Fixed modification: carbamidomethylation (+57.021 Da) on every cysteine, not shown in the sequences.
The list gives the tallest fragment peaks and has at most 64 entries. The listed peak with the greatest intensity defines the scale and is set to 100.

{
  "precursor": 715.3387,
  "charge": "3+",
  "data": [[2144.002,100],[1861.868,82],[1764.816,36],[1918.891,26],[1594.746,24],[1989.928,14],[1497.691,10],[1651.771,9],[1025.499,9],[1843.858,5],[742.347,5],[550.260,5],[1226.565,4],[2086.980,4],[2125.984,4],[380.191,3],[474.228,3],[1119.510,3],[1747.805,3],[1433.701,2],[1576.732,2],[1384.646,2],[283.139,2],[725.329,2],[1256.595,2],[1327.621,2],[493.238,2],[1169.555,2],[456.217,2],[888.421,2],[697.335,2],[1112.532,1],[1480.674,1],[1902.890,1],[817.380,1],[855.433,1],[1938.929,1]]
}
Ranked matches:
  GPAGPP(+15.99)GPPGASGSPGLQGMPGER: 0.40
Precursor neutral mass: 2142.994 Da
Peak annotations: b4 at 283.139, b5 at 380.191, b6 at 493.238, b7 at 550.260, y18-H2O 2+ at 817.380, y16-NH3 at 1480.674, y16 at 1497.691, y17-H2O at 1576.732, y17 at 1594.746, y18 at 1651.771, y19-NH3 at 1747.805, y19 at 1764.816, y20-H2O at 1843.858, y20 at 1861.868, y21 at 1918.891, y22 at 1989.928, y23 at 2086.980, precursor at 2144.002

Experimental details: The sample is from Mus musculus. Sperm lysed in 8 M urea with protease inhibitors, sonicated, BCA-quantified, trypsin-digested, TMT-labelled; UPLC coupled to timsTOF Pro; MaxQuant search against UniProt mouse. Proteins were subjected to digestion with trypsin. MS/MS acquired on timsTOF Pro. Charge deconvolution was applied to those fragments whose charge was readable.